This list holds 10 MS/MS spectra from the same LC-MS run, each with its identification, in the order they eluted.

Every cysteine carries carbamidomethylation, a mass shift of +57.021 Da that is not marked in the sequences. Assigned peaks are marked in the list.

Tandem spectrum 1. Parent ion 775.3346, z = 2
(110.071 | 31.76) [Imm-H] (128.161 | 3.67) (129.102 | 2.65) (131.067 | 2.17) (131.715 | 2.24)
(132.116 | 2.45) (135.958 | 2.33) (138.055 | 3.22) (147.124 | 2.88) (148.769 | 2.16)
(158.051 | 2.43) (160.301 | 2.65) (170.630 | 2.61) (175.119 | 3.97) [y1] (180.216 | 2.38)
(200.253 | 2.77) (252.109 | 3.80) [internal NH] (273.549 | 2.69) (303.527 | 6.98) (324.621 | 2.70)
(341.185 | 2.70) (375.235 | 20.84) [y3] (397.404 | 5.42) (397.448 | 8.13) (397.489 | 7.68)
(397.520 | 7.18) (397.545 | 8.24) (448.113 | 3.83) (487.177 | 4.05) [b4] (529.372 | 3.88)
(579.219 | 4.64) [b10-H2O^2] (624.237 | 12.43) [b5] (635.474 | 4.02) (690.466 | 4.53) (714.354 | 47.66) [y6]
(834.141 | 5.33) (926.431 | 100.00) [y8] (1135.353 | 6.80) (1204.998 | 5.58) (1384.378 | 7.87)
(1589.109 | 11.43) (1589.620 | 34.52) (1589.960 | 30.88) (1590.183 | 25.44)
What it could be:
1. [+42.0106]-TDNNHPDHSDSIR (fairly high)

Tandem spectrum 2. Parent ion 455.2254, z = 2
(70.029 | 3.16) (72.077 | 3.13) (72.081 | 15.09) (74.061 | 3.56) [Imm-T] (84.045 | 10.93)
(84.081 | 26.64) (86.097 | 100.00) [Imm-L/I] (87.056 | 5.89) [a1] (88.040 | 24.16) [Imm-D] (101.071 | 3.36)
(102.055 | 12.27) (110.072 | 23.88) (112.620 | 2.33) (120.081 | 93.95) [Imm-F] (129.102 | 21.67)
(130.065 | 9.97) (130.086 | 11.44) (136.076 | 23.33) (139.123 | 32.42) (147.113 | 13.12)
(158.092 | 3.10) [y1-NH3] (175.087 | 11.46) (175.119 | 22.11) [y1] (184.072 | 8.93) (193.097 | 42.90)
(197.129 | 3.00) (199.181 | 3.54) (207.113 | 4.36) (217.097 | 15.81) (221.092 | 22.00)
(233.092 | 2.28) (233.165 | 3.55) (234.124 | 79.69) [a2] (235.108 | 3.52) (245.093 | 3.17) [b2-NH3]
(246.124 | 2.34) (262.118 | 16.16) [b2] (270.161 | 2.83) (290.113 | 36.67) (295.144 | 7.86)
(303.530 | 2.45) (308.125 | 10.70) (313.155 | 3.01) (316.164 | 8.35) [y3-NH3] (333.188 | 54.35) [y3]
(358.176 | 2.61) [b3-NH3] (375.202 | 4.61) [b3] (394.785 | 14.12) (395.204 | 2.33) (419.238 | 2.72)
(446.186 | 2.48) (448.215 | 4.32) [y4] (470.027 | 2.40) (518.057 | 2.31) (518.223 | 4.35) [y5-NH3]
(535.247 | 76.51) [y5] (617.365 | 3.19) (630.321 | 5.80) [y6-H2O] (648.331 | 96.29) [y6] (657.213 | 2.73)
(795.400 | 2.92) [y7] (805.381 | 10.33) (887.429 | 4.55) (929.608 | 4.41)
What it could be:
1. NFLSDGTR (high)

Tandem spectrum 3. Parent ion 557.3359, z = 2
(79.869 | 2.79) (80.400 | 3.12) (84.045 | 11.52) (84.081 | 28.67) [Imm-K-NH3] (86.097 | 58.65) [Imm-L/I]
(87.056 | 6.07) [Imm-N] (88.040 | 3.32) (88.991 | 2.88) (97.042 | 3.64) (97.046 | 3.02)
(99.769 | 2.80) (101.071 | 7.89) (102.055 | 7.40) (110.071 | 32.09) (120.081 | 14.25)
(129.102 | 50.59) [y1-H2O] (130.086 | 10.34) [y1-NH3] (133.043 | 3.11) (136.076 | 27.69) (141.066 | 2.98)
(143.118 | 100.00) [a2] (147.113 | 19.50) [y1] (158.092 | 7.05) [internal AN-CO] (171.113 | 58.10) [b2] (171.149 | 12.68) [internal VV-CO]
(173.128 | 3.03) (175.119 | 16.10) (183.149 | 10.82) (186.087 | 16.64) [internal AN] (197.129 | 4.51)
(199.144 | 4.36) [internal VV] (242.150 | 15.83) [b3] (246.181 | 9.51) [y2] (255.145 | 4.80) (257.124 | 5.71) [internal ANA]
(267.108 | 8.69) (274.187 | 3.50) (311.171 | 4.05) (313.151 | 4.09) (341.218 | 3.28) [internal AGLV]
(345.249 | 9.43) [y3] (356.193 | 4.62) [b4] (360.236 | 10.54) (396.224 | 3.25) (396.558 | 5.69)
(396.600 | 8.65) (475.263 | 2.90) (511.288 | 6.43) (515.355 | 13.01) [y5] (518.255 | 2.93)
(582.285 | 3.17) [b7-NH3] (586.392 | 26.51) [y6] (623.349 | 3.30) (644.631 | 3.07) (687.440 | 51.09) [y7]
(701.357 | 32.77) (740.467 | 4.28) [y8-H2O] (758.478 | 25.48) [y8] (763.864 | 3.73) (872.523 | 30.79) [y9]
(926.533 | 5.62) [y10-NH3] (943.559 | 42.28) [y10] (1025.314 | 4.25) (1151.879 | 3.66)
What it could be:
1. AVANATAGLVVK (high)

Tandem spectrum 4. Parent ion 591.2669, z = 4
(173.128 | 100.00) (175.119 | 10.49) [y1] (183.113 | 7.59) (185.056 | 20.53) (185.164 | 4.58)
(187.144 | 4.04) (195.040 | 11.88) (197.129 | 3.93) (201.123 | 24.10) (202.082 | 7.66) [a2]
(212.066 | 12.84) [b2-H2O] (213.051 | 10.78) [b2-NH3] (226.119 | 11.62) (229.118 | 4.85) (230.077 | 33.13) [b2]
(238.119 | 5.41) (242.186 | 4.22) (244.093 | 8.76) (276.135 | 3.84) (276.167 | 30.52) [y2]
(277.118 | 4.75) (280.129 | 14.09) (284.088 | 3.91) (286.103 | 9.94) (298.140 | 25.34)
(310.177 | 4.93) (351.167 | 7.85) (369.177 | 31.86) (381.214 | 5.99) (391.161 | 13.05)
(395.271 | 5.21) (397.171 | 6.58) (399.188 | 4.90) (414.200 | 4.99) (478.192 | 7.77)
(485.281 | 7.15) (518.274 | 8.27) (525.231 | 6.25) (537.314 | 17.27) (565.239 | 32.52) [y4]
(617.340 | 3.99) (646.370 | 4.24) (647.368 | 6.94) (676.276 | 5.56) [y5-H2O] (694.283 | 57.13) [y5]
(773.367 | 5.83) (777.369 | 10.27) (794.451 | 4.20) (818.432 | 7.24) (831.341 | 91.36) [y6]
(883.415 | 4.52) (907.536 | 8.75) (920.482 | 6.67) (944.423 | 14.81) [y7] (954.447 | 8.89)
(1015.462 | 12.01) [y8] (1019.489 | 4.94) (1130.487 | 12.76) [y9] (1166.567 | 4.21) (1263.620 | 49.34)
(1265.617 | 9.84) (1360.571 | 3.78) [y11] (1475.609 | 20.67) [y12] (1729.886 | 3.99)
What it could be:
1. DNLDSTLKDTEDALHECETR (high)

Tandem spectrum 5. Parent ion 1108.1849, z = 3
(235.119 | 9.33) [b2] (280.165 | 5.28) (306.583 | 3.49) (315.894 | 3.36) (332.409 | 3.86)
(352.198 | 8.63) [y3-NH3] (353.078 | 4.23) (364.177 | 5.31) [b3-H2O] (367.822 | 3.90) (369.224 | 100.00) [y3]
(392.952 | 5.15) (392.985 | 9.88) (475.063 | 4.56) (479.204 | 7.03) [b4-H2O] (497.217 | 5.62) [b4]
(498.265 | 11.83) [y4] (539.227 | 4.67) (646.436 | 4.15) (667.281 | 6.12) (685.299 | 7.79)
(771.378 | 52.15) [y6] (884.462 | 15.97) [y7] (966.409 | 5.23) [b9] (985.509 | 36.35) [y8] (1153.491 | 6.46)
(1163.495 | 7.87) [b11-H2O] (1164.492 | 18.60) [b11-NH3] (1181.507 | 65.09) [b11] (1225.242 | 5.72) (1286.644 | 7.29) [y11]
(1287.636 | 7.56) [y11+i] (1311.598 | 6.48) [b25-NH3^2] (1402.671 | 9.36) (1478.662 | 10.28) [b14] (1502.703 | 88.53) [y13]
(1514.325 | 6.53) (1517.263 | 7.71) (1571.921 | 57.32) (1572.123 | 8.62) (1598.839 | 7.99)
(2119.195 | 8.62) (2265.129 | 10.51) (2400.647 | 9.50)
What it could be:
1. HPFDPPSGMSQPTVENVTDDSVTLSWEPPR (fairly high)

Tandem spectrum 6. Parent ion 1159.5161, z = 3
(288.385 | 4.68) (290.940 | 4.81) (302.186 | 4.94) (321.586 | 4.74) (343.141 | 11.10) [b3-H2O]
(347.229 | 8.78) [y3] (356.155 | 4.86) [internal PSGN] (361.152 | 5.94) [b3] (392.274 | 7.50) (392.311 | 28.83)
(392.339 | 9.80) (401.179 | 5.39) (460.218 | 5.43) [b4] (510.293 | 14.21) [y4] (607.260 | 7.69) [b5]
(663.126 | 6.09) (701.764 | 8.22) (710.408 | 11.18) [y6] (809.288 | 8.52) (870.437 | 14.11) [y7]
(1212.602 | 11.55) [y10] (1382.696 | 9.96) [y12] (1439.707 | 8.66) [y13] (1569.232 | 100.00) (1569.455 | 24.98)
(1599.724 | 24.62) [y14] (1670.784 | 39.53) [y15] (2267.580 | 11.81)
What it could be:
1. SSWVM[+15.9949]TCAYSPSGNYVACGGLDNICSIYSLK (fairly high)

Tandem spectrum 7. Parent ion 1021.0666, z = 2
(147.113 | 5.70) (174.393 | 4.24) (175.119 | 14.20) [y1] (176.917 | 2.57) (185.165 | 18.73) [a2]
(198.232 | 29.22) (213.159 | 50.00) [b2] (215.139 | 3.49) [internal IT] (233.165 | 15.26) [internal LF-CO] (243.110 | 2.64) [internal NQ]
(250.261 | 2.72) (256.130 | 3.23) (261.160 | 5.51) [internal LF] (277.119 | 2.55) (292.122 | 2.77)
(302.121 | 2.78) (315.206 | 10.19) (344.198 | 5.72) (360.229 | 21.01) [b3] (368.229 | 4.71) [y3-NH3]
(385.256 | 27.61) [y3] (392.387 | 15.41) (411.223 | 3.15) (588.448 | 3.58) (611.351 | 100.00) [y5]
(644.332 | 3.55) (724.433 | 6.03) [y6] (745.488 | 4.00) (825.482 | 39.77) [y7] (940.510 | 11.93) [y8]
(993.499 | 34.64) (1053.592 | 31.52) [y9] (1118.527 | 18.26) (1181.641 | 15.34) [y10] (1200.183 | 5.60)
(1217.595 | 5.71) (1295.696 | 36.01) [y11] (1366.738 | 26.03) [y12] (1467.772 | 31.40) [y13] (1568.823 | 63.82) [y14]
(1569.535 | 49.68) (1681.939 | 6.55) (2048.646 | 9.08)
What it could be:
1. VLFITTANQLDTIPEPLR (high)

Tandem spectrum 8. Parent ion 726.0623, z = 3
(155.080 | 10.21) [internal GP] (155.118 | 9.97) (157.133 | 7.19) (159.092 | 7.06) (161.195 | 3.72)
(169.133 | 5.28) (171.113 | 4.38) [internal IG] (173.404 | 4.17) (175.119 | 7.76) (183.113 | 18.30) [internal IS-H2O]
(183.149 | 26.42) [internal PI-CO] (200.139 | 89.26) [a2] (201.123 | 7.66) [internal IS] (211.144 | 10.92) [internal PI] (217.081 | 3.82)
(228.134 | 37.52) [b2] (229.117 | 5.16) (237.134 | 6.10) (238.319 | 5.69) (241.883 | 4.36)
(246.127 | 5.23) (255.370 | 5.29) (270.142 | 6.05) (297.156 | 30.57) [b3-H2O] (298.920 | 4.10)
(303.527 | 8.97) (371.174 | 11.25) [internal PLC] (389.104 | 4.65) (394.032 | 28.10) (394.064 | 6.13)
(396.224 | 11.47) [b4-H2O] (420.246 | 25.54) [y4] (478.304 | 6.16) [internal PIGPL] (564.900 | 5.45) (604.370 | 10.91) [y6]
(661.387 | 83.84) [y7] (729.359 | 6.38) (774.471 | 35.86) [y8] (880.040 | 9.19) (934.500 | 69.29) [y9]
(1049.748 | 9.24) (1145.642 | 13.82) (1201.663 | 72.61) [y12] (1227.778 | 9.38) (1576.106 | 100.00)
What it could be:
1. NISVYTSPIGPLCLGALSSVK (fairly high)

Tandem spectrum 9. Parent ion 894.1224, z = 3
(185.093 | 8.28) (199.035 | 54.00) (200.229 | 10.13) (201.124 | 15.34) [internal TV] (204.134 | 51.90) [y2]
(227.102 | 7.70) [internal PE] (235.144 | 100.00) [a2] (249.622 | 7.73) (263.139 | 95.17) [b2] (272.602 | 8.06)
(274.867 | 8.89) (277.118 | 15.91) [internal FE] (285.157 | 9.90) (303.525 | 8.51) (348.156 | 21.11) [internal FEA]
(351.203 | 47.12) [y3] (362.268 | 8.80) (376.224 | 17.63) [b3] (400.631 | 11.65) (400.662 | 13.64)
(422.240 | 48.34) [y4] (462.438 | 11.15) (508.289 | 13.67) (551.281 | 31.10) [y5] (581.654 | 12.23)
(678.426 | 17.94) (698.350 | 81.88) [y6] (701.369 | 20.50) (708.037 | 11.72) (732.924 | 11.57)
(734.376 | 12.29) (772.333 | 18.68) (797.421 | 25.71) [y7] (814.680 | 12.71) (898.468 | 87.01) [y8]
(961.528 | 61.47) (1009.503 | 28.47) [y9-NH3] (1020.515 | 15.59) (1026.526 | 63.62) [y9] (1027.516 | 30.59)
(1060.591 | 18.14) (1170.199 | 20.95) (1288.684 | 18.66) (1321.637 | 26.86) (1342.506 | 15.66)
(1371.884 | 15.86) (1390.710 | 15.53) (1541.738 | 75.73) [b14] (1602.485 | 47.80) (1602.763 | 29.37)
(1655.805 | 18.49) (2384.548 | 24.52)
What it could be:
1. VYIASVHPELTESDIQTVFEAFGK (fairly high)

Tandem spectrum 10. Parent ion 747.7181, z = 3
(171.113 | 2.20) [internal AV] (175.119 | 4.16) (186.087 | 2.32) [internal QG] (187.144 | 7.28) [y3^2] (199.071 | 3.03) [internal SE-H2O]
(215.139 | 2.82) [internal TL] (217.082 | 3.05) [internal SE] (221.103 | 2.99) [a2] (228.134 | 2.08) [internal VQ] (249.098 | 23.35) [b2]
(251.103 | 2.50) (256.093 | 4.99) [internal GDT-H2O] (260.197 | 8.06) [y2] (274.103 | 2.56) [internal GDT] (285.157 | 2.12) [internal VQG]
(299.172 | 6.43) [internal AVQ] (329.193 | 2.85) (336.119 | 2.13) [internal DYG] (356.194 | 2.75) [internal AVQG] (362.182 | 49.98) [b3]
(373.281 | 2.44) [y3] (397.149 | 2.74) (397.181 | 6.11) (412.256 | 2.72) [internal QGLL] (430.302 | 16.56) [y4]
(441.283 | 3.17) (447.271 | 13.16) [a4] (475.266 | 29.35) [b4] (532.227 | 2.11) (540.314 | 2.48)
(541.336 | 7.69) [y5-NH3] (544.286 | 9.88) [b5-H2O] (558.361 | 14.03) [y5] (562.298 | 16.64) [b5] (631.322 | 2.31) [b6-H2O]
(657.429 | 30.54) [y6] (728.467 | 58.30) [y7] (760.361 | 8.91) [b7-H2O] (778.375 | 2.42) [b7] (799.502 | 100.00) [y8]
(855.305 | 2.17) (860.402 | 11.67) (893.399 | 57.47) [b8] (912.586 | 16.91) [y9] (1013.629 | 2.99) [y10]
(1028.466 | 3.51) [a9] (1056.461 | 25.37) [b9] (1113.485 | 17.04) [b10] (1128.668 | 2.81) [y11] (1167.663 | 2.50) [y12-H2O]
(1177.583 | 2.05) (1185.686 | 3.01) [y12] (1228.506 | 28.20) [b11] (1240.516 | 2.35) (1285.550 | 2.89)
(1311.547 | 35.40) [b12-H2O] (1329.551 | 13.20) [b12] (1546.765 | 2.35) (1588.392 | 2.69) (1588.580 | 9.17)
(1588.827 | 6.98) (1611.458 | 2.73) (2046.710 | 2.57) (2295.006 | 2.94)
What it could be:
1. [-17.0265]-QHLLSSEDYGDTLAAVQGLLK (high)

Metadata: Sample species: Schistosoma mansoni. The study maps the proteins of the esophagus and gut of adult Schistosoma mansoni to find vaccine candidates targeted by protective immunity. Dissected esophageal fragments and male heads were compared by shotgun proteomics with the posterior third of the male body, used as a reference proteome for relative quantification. The sample: material: esophageal fragment; time: adult, 45 days after mouse infection. The protease here was trypsin.